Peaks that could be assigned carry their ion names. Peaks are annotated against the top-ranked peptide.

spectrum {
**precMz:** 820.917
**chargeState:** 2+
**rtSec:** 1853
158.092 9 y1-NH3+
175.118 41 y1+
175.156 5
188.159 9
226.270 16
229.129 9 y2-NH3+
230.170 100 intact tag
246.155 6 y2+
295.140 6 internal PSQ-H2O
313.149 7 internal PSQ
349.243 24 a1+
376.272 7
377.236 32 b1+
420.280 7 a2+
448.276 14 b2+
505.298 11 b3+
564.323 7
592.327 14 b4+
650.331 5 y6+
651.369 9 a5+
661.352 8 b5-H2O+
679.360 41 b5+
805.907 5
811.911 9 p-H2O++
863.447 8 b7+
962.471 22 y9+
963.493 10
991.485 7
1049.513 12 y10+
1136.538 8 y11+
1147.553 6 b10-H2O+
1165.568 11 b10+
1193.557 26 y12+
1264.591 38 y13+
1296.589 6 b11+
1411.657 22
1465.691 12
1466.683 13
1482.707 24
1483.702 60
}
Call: (+229.16)-FAGSSPSQSSMVAR [0.99]
Modified residues: a TMT 6/10/11-plex tag on the N-terminus; Formula: C66[13C]4H114N19[15N]O23S; Share of listed intensity explained: 71%; Neutral mass: 1639.819 Da; Residues the ladder does not order: P6-S7

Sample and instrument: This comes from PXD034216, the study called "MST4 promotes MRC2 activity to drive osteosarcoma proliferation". In terms of species, the sample is from Homo sapiens. Proteins were digested with trypsin. Instrument used: Orbitrap Fusion. Fragmentation used: HCD.